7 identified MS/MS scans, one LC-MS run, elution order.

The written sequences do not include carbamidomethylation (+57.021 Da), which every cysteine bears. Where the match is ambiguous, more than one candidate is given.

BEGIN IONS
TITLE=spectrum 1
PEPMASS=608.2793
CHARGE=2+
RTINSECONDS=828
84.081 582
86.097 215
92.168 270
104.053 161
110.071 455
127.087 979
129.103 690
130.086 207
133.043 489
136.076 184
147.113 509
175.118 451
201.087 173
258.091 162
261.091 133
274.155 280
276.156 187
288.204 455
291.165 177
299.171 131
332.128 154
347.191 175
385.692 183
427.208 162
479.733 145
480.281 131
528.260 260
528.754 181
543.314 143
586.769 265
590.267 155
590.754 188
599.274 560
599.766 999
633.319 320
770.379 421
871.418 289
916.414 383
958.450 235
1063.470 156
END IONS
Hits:
#1 CPSTHSEELR, 0.99
Modified residues: only the fixed ones
Share of listed intensity explained: 47%
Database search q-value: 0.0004
Observed mass: 1214.544 Da
Residues whose order the peaks leave open: S6-E8
Peak labels: 599.766 precursor-NH3 2+ | 599.274 precursor-H2O 2+ | 133.043 a1 | 288.204 y2 | 110.071 Imm-H | 175.118 y1 | 770.379 y6 | 633.319 y5 | 871.418 y7 | 528.260 y9 2+ | 958.450 y8 | 86.097 Imm-L/I | 385.692 y6 2+ | 258.091 b2 | 427.208 y7-H2O 2+ | 479.733 y8 2+

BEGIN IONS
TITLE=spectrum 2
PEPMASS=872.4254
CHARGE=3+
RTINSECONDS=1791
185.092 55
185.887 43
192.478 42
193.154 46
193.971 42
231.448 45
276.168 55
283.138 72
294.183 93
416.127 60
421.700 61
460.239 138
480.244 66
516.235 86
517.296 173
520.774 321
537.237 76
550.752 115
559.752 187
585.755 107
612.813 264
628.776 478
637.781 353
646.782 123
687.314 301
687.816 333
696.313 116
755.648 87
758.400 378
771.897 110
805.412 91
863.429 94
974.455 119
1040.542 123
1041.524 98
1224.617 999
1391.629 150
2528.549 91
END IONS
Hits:
#1 GAHAHSGPTSAGSSSVPSPGQPGSPSVSK, 0.90
Modified residues: none
Share of listed intensity explained: 67%
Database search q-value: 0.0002
Observed mass: 2614.254 Da
Residues whose order the peaks leave open: G1-G12, P17-S18, P19-Q21, P22-S24, P25-K29
Peak labels: 1224.617 y13 | 758.400 y8 | 637.781 b15-H2O 2+ | 687.816 b16-H2O 2+ isotope | 520.774 y11 2+ | 687.314 b16-H2O 2+ | 612.813 y13 2+ | 559.752 b13 2+ | 517.296 y5 | 1391.629 b16 | 646.782 b15 2+ | 1040.542 y11 | 696.313 b16 2+ | 550.752 b13-H2O 2+ | 516.235 b12 2+ | 283.138 int(PGQ) | 185.092 int(PS)

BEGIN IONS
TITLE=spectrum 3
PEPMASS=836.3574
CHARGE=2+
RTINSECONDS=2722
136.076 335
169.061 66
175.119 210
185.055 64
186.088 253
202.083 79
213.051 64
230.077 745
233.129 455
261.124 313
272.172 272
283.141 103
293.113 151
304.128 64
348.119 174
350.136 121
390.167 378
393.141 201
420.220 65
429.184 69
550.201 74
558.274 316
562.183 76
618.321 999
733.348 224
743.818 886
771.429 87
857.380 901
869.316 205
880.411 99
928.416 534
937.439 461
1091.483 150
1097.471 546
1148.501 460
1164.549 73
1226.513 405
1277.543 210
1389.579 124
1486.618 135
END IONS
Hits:
#1 ANPYECGFDPTSSAR, 0.99
Modified residues: only the fixed ones
Share of listed intensity explained: 56%
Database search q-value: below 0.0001
Observed mass: 1670.700 Da
Residues whose order the peaks leave open: A1-N2, P10-T11, S12-A14
Peak labels: 618.321 y6 | 743.818 y13 2+ | 1097.471 y10 | 937.439 y9 | 233.129 int(PY-CO) | 1226.513 y11 | 390.167 int(PYE) | 136.076 Imm-Y | 261.124 int(PY) | 186.088 b2 | 733.348 y7 | 175.119 y1 | 293.113 int(YE) | 1486.618 y13 | 1389.579 y12 | 283.141 b3 | 880.411 y8 | 550.201 int(PYEC) | 169.061 b2-NH3 | 420.220 y4
Another precursor seems to contribute: DNYEGYAPSDGYYR, 2+, precursor 835.34. Ions: 230.077 b2 | 393.141 b3 | 857.380 y7 | 928.416 y8 | 1091.483 y9 | 1148.501 y10 | 1277.543 y11

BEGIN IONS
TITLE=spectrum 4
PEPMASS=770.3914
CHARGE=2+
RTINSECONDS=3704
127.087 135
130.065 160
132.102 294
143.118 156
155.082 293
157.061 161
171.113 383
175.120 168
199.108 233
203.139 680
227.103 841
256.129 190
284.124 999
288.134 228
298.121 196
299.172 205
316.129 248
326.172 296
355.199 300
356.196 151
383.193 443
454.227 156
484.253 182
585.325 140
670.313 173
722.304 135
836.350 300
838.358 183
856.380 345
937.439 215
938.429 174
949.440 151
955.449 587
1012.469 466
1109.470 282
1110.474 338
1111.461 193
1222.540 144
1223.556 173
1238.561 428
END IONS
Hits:
#1 VAQGQGEGEVGPEVAL, 0.99
Modified residues: none
Share of listed intensity explained: 68%
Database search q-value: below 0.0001
Observed mass: 1538.768 Da
Residues whose order the peaks leave open: V1-A2, G6-E7, G8-E9, P12-E13
Peak labels: 284.124 int(GPE) | 227.103 int(PE) | 203.139 y2 | 955.449 b10 | 1012.469 b11 | 383.193 int(EVGP) | 1238.561 b13 | 171.113 b2 | 856.380 b9 | 326.172 int(PEV) | 132.102 y1 | 155.082 int(GP) | 199.108 int(PE-CO) | 937.439 b10-H2O | 299.172 b3 | 484.253 b5 | 938.429 b10-NH3 | 670.313 b7 | 143.118 a2 | 356.196 b4 | 585.325 y6 | 127.087 int(GP-CO)

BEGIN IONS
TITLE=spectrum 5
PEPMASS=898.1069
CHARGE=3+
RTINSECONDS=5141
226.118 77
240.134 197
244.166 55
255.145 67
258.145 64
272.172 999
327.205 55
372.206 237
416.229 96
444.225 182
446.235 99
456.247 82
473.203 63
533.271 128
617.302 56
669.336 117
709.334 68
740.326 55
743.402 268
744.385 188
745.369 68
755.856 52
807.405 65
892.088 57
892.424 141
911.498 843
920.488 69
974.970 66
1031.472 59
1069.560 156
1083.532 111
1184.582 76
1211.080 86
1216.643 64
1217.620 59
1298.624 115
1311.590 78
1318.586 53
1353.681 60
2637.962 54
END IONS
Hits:
#1 [Gln->pyro-Glu]-QPLSHYFINSSHNTYLIEDQFR, 0.90
Modified residues: cyclisation to pyroglutamate on the N-terminus
Share of listed intensity explained: 8%
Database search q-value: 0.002
Observed mass: 2691.299 Da
Residues whose order the peaks leave open: Q1-Y6, F7-N9, S10-Y15, I17-R22
Peak labels: 892.424 precursor-NH3 3+ | 1083.532 b9 | 920.488 y7 | 709.334 b6 | 807.405 y6

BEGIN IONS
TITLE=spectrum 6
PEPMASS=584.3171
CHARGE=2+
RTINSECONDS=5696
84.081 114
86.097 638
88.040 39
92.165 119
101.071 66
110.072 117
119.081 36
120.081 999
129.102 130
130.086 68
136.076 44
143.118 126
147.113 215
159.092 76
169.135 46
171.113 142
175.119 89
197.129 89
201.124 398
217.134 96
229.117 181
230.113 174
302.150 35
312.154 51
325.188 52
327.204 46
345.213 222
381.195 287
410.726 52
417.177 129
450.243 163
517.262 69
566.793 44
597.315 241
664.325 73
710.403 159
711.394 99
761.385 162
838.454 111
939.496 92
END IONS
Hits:
#1 DLTQLFGFAR, 0.99
Modified residues: none
Share of listed intensity explained: 56%
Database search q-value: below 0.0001
Observed mass: 1166.620 Da
Residues whose order the peaks leave open: D1-L2, G7-A9
Peak labels: 120.081 Imm-F | 86.097 Imm-L/I | 201.124 a2 | 597.315 y5 | 229.117 b2 | 230.113 int(TQ) | 450.243 y4 | 710.403 y6 | 838.454 y7 | 939.496 y8 | 175.119 y1 | 101.071 Imm-Q | 312.154 b3-H2O | 88.040 a1

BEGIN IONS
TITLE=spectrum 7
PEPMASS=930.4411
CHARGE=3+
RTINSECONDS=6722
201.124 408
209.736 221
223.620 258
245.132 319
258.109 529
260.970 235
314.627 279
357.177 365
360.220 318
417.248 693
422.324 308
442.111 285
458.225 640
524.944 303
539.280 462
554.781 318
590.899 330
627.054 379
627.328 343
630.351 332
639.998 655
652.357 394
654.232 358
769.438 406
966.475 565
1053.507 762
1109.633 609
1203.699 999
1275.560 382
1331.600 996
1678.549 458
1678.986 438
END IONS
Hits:
#1 SIQEVLVEMTDGGVDYSFECIGNVK, 0.90
Modified residues: only the fixed ones
Share of listed intensity explained: 34%
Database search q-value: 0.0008
Observed mass: 2788.301 Da
Residues whose order the peaks leave open: S1-I2, Q3-E4, V5-V14, D15-Y16, F18-I21, G22-K25
Peak labels: 1331.600 y11 | 1053.507 y9 | 417.248 y4 | 458.225 b4 | 966.475 y8 | 539.280 b5-H2O | 201.124 b2 | 357.177 int(QEV)

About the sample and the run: Organism: Mus musculus. Sample details: material: brain tryptic digest; dose: 100 ng peptide injected. Digestion enzyme: trypsin. Mass spectrometer Q Exactive, fragmentation HCD.